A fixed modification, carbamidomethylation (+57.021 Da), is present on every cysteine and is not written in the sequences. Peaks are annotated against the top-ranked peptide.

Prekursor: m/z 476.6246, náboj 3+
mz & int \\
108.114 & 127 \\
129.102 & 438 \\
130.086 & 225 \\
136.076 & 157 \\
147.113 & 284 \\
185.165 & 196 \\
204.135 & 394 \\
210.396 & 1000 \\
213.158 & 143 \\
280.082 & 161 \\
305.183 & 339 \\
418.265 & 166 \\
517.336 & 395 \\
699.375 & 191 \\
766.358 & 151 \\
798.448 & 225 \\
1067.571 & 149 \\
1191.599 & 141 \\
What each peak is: 147.113 [y1 +K], 204.135 [y2 +G], 305.183 [y3 +T], 418.265 [y4 +L], 517.336 [y5 +V], 699.375 [b6], 798.448 [b7 +V], 129.102 [y1-H2O], 130.086 [y1-NH3], 185.165 [int(VI-CO)], 213.158 [int(VI)]
ID: IRKGDEVIVLTGK
Estimated confidence: 99%
Calculated monoisotopic mass: 1426.8508 Da | Error: +0.8 ppm | Intensity explained: 61% | Bonds covered: 7 of 12 | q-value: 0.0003 | Order not shown by the fragments: I1-E6

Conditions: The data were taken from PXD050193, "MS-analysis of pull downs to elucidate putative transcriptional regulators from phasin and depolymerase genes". The biological material was derived from Cupriavidus necator H16. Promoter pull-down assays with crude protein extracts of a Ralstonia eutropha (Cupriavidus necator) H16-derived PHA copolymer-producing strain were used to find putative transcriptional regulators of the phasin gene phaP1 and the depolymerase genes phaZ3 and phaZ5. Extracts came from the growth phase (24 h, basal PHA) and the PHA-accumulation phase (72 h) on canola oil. Biotinylated promoter DNA on streptavidin magnetic beads pulled down proteins from French-press lysates. Eluates were separated by SDS-PAGE, then in-gel reduced, alkylated and trypsin-digested, and desalted on C18 StageTips. Analysis used a 50 cm C18 nanoLC column on a Q Exactive HF, DDA top10 HCD. Sample details: strain: Re2058/pCB113 (derived from H16); material: promoter pull-down eluate from crude protein extract; medium: mineral salts medium with canola oil and urea; treatment: promoter DNA pull-down. The digestion used trypsin. Mass spectrometer used: Q Exactive HF. Multiply charged fragments may be listed at their singly charged m/z, since the data were charge-deconvoluted.